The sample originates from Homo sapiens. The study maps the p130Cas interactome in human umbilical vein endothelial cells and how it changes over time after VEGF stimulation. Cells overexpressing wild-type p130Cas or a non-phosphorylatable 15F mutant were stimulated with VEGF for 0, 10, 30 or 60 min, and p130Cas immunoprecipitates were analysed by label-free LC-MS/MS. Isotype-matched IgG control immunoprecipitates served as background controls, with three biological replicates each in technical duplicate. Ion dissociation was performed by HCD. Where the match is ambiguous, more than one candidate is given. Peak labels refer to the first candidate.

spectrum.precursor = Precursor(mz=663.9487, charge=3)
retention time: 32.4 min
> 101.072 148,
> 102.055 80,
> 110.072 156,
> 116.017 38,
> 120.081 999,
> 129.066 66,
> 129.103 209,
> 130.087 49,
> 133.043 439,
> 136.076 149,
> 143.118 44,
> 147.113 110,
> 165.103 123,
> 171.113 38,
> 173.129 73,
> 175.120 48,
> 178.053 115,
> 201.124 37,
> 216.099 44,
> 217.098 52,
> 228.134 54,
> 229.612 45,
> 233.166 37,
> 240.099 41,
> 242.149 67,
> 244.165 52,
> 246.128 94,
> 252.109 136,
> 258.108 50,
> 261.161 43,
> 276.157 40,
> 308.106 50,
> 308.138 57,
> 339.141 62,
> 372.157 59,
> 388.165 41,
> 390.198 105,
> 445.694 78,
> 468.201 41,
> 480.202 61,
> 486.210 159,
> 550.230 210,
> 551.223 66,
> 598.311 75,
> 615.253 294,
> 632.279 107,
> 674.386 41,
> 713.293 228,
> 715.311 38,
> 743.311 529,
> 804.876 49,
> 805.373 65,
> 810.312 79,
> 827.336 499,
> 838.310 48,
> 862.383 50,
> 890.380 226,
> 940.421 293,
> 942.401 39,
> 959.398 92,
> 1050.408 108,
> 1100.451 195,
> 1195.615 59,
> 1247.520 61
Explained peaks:
y1: 147.113
y2: 276.157
y3: 390.198
y4: 550.230
y5: 713.293
y6: 827.336
y7: 940.421
y8: 1100.451
y9: 1247.520
b2: 252.109
b3: 339.141
b4: 486.210
b5: 615.253
b6: 743.311
b6(2+): 372.157
b7: 890.380
b7(2+): 445.694
b8: 1050.408
y1-18: 129.103
y1-17: 130.087
y6-17: 810.312
b4-18: 468.201
a7: 862.383
int IN: 228.134
int EQ-18: 240.099
int EQ: 258.108
int FC(cam): 308.106
int C(cam)IN: 388.165
immonium Q: 101.072
immonium E: 102.055
immonium H: 110.072
immonium F: 120.081
immonium C(cam): 133.043
immonium Y: 136.076
Proposed peptide: HNSFEQFC(cam)INYC(cam)NEK (almost certain, 99%)
Molecular formula: C85H120N24O28S2; Theoretical neutral mass: 1988.8145 Da; Error: +4.9 ppm; Share of listed intensity explained: 77%; Observed mass: 1988.824 Da